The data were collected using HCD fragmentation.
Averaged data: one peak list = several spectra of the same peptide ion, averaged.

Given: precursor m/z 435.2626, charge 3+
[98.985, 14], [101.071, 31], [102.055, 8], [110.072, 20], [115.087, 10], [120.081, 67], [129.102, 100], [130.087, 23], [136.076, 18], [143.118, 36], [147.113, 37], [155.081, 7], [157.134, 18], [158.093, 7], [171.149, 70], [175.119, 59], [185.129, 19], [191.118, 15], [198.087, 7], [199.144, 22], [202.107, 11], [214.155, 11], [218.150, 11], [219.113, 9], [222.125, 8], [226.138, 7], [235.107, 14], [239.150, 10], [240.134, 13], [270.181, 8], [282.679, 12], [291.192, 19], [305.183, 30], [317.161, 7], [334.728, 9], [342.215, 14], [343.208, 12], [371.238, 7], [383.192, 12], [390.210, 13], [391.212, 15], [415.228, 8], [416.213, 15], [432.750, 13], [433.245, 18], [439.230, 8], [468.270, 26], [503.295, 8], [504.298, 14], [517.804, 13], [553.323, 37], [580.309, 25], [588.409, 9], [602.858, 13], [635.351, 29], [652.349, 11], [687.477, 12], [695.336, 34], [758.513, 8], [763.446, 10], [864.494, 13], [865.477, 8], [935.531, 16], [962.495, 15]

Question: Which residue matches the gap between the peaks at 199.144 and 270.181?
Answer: The interval measures 71.037 and matches alanine (A), residue mass 71.037.

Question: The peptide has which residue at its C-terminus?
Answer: Arginine, symbol R.

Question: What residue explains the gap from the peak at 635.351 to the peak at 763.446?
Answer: With a residue mass of 128.095, lysine (K) matches the gap of 128.095.

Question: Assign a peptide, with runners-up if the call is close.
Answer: VVAVATKYL(+15.99)PAR [0.99]

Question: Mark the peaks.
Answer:
- 136.076: imm. Y
- 158.093: y1-NH3
- 171.149: a2
- 175.119: y1
- 199.144: b2
- 270.181: b3
- 343.208: y3
- 432.750: y7^2
- 468.270: y8^2
- 517.804: y9^2
- 553.323: y10^2
- 602.858: y11^2
- 635.351: y5
- 763.446: y6
- 864.494: y7
- 935.531: y8

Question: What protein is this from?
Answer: Magnesium-transporting ATPase, P-type 1 (mgtA, P0ABB8), residues 512 to 523.

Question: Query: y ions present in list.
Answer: y1, y3, y5, y6, y7, y8, y9, y10 and y11.